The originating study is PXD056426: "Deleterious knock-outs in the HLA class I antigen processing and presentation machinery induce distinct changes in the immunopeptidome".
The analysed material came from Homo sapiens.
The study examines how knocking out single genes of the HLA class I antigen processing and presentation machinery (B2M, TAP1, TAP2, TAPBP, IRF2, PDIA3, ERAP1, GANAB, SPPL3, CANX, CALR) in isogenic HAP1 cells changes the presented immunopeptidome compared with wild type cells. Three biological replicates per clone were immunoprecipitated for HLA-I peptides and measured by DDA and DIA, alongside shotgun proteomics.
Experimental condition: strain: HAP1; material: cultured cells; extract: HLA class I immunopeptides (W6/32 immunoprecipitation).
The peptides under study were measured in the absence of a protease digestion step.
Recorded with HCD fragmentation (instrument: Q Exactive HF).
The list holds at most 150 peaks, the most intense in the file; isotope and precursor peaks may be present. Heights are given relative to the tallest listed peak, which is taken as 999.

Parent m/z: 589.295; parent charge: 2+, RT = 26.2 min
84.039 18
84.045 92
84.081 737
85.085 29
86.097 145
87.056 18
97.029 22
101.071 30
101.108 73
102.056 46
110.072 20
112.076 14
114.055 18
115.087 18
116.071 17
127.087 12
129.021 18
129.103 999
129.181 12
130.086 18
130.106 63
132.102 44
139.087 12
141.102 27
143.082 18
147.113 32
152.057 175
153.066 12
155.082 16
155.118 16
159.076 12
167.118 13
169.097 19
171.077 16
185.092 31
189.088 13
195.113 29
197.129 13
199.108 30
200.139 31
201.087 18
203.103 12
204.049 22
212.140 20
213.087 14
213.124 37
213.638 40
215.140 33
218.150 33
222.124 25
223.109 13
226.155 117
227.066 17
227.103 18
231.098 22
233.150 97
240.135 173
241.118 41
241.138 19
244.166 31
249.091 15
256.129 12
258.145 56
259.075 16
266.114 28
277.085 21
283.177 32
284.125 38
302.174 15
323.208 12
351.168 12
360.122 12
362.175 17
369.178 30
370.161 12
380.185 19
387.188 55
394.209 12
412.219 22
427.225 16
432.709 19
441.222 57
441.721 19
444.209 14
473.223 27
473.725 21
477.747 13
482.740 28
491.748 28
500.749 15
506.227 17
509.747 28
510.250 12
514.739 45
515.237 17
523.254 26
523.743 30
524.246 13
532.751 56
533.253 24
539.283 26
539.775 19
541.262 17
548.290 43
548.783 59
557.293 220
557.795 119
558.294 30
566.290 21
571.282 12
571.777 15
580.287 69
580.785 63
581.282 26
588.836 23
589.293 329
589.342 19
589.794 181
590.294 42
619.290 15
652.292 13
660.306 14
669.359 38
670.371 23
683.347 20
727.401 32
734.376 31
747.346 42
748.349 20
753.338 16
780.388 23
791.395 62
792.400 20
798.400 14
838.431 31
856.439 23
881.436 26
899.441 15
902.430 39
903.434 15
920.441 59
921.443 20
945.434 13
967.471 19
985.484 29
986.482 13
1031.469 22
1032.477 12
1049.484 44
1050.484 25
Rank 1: KEEGPKEM[Oxidation]TL (99%)
Modifications: oxidation on M8; Elemental formula: C49H84N12O19S; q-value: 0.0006; Protein's organism: Homo sapiens; Measured neutral mass: 1176.575 Da; Order not fixed by the main ion series: none
Assignments:
84.045,Imm-E-H2O
84.081,Imm-K-NH3
85.085,Imm-K-NH3 isotope
86.097,Imm-L/I
101.108,a1
102.056,Imm-E
132.102,y1
215.140,y2-H2O
233.150,y2
240.135,b2-H2O
241.118,b2-NH3
241.138,b2-H2O isotope
258.145,b2
266.114,int(EGP-H2O)
283.177,int(GPK)
284.125,int(EGP)
362.175,y3-H2O
369.178,b3-H2O
370.161,b3-NH3
380.185,y3
387.188,b3
412.219,int(EGPK)
444.209,b4
473.223,b8²⁺
473.725,b8²⁺ isotope
506.227,int(KEM[Oxidation]T)
514.739,b9-H2O²⁺
515.237,b9-H2O²⁺ isotope
523.254,b5-H2O
523.743,b9²⁺
524.246,b9²⁺ isotope
541.262,b5
557.293,precursor-CH4SO²⁺
557.795,precursor-CH4SO²⁺ isotope
558.294,precursor-CH4SO²⁺ 2nd isotope
580.287,precursor-H2O²⁺
580.785,precursor-H2O²⁺ isotope
581.282,precursor-H2O²⁺ 2nd isotope
589.293,precursor²⁺
589.794,precursor²⁺ isotope
590.294,precursor²⁺ 2nd isotope
669.359,b6
727.401,y7-CH4SO
734.376,y6
780.388,b7-H2O
791.395,y7
792.400,y7 isotope
798.400,b7
856.439,y8-CH4SO
881.436,b8-CH4SO
902.430,y8-H2O
903.434,y8-H2O isotope
920.441,y8
921.443,y8 isotope
945.434,b8
985.484,y9-CH4SO
986.482,y9-CH4SO isotope
1031.469,y9-H2O
1032.477,y9-H2O isotope
1049.484,y9
1050.484,y9 isotope